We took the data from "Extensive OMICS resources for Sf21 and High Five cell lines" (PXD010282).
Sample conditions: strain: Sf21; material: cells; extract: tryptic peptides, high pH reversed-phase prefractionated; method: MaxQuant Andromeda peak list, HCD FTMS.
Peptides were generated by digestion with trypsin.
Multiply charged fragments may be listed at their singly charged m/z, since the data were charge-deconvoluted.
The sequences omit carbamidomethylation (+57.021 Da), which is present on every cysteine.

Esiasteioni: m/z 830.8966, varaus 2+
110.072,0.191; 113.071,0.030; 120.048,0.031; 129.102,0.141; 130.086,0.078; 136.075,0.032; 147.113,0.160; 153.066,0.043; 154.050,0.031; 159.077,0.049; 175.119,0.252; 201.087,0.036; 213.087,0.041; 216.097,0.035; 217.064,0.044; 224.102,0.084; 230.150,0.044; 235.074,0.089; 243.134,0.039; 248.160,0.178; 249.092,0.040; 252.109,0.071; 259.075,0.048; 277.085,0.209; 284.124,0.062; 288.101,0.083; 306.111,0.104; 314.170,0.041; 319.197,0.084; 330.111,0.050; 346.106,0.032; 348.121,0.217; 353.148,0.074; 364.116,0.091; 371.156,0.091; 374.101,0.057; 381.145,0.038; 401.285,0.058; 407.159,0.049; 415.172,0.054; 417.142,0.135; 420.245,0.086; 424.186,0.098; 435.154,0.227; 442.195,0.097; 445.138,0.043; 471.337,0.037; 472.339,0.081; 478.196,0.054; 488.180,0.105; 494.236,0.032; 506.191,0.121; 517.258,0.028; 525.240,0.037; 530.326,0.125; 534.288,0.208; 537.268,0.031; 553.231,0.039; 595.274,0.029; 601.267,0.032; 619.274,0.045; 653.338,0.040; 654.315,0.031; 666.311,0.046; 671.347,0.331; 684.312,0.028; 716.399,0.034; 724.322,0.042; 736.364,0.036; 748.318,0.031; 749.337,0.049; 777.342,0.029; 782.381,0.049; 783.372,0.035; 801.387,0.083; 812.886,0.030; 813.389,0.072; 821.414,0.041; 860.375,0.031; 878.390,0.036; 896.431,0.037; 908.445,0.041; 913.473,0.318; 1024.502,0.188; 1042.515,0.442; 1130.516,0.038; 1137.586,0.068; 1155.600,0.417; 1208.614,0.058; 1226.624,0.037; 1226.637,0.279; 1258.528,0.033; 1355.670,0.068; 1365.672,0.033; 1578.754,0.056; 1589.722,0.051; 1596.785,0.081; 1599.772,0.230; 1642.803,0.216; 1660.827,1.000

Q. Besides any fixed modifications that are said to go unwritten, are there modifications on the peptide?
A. Yes, list oxidation on M3.

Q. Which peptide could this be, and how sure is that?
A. ASM(+15.99)EALEIEHNTATK
Chance of being right: 0.99
Competing matches: none

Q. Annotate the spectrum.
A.
110.072 Imm-H
129.102 y1-H2O
130.086 y1-NH3
147.113 y1
159.077 b2
201.087 int EA
216.097 int NT
217.064 int SM(+15.99)-H2O
230.150 y2-H2O
235.074 int SM(+15.99)
243.134 int LE
248.160 y2
249.092 int M(+15.99)E-CO
252.109 int HN
259.075 int M(+15.99)E-H2O
277.085 int M(+15.99)E
288.101 b3-H2O
306.111 b3
314.170 int EAL
319.197 y3
330.111 int M(+15.99)EA-H2O
346.106 int SM(+15.99)E-H2O
348.121 int M(+15.99)EA
364.116 int SM(+15.99)E
371.156 b4-CH4SO
407.159 a4
417.142 b4-H2O
420.245 y4
435.154 b4
442.195 b5-CH4SO
478.196 a5
488.180 b5-H2O
494.236 int IEHN
506.191 b5
517.258 y5-NH3
534.288 y5
601.267 b6-H2O
619.274 b6
653.338 y6-H2O
654.315 y6-NH3
671.347 y6
748.318 b7
749.337 b14-NH3 2+
782.381 y7-H2O
913.473 y8
1024.502 y9-H2O
1042.515 y9
1137.586 y10-H2O
1155.600 y10
1226.637 y11
1355.670 y12